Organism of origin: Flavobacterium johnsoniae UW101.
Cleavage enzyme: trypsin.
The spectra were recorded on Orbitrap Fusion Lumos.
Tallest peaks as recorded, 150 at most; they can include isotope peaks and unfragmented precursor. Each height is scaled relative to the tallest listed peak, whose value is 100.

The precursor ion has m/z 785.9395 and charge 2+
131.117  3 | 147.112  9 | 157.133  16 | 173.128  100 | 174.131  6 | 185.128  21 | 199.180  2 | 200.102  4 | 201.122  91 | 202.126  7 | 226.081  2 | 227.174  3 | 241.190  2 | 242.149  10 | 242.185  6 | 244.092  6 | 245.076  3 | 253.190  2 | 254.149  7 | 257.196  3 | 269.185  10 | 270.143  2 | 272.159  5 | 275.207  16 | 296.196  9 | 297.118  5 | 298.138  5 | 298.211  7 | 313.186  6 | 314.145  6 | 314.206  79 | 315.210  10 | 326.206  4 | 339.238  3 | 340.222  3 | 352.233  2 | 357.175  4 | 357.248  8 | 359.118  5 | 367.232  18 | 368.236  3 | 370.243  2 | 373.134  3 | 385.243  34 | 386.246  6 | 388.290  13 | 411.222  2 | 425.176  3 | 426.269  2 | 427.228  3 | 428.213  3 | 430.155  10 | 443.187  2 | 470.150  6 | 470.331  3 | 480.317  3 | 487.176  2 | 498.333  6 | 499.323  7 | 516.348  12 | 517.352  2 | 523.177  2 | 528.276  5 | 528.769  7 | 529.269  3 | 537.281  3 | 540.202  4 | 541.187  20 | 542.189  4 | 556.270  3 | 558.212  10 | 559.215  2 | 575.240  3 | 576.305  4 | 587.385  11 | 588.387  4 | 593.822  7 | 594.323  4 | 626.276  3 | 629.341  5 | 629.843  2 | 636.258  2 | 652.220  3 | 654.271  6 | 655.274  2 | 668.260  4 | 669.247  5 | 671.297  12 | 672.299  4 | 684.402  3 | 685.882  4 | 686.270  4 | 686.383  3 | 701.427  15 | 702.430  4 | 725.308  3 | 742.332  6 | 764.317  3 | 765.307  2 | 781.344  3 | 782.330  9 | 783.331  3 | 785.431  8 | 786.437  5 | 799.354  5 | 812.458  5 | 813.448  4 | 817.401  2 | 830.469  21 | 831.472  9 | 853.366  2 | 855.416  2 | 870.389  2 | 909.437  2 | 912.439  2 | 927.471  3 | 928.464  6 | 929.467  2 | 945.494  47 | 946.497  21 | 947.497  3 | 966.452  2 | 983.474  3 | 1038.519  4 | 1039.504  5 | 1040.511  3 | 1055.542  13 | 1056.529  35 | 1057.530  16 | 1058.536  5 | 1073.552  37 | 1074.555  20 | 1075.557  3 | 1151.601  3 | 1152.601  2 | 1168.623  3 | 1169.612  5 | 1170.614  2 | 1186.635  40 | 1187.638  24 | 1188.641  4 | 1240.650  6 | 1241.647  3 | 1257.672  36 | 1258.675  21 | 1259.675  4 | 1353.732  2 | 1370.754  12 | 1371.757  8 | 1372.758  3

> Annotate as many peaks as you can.
147.11 = y1 | 275.21 = y2 | 388.29 = y3 | 516.35 = y4 | 587.39 = y5 | 701.43 = y6 | 830.47 = y7 | 945.49 = y8 | 1073.55 = y9 | 537.28 = y9(2+) | 1186.64 = y10 | 593.82 = y10(2+) | 1257.67 = y11 | 629.34 = y11(2+) | 1370.75 = y12 | 685.88 = y12(2+) | 201.12 = b2 | 314.21 = b3 | 385.24 = b4 | 1055.54 = b10 | 257.20 = y2-H2O | 499.32 = y4-NH3 | 684.40 = y6-NH3 | 812.46 = y7-H2O | 813.45 = y7-NH3 | 928.46 = y8-NH3 | 1056.53 = y9-NH3 | 528.28 = y9-H2O(2+) | 528.77 = y9-NH3(2+) | 1168.62 = y10-H2O | 1169.61 = y10-NH3 | 1240.65 = y11-NH3 | 1353.73 = y12-NH3 | 296.20 = b3-H2O | 367.23 = b4-H2O | 480.32 = b5-H2O | 173.13 = a2 | 357.25 = a4 | 157.13 = internal LA-CO | 185.13 = internal LA | 199.18 = internal IL-CO | 200.10 = internal AQ | 227.17 = internal IL | 242.15 = internal LQ | 242.19 = internal LK | 244.09 = internal QD | 245.08 = internal DE | 298.21 = internal ILA | 313.19 = internal ALQ | 314.15 = internal NAQ | 357.18 = internal LQD | 359.12 = internal DEN | 370.24 = internal QLK | 373.13 = internal QDE | 426.27 = internal LALQ | 427.23 = internal NAQL | 428.21 = internal ALQD | 430.16 = internal DENA | 443.19 = internal ENAQ | 487.18 = internal QDEN | 174.13 = a2 iso1 | 202.13 = b2 iso1 | 315.21 = b3 iso1 | 368.24 = b4-H2O iso1 | 386.25 = b4 iso1 | 517.35 = y4 iso1 | 529.27 = y9-NH3(2+) iso1 | 588.39 = y5 iso1 | 594.32 = y10(2+) iso1 | 629.84 = y11(2+) iso1 | 686.38 = y12(2+) iso1 | 702.43 = y6 iso1 | 831.47 = y7 iso1 | 929.47 = y8-NH3 iso1 | 946.50 = y8 iso1 | 947.50 = y8 iso2 | 1057.53 = y9-NH3 iso1 | 1058.54 = y9-NH3 iso2 | 1074.56 = y9 iso1 | 1075.56 = y9 iso2 | 1170.61 = y10-NH3 iso1 | 1187.64 = y10 iso1 | 1188.64 = y10 iso2 | 1241.65 = y11-NH3 iso1 | 1258.68 = y11 iso1 | 1259.68 = y11 iso2 | 1371.76 = y12 iso1 | 1372.76 = y12 iso2

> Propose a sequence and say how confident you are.
SILALQDENAQLKK (99%)

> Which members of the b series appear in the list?
b2, b3, b4 and b10.

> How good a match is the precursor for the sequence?
The calculated m/z comes out at 785.9436, for an error of -5.2 ppm.

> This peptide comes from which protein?
Alanine--tRNA ligase (alaS, A5FIP9), residues 737 to 750.